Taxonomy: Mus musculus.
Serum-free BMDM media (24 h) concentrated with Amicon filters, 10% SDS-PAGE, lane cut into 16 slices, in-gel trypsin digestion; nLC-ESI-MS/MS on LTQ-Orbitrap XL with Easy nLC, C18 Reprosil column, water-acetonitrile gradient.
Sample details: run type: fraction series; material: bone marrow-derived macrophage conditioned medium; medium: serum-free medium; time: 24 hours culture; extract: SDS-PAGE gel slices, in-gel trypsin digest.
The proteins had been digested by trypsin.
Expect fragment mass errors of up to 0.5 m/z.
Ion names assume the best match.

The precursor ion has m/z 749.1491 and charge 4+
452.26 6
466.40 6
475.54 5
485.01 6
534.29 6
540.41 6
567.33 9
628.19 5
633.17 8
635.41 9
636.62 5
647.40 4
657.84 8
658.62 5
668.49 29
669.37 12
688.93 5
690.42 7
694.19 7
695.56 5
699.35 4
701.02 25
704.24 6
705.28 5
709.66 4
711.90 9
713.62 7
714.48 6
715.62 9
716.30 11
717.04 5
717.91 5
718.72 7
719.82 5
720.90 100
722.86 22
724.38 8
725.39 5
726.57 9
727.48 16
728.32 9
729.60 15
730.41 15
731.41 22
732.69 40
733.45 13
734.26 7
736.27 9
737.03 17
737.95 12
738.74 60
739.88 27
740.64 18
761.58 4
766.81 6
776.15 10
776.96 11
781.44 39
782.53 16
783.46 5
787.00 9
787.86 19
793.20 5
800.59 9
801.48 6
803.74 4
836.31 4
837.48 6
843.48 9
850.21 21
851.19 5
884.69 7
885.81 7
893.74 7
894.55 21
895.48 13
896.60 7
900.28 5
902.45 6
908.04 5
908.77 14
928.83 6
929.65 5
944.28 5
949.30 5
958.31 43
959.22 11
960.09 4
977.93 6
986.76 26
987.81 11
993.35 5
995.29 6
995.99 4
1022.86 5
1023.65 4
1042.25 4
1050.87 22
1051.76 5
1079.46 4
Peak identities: 567.33 is y5; 668.49 is y6 +T; 781.44 is y7 +L; 894.55 is y8 +I; 635.41 is b5; 800.59 is b14(2+); 850.21 is b15(2+) +V; 958.31 is b17(2+) +SE; 986.76 is b18(2+) +G; 1050.87 is b19(2+) +K; 738.74 is b20(3+) +I; 669.37 is y6 13C; 782.53 is y7 13C; 895.48 is y8 13C
Peptide call: DRPHEGTRPVHAVFVSEGKILTTGFSR, 0.99
Calculated monoisotopic mass: 2992.5631 Da | Share of listed intensity explained: 29% | Backbone bonds with an ion: 9 of 26 | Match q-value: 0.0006 | Protein match: Coronin-1A (Coro1a, O89053) | Protein's organism: Mus musculus | Neutral mass: 2992.567 Da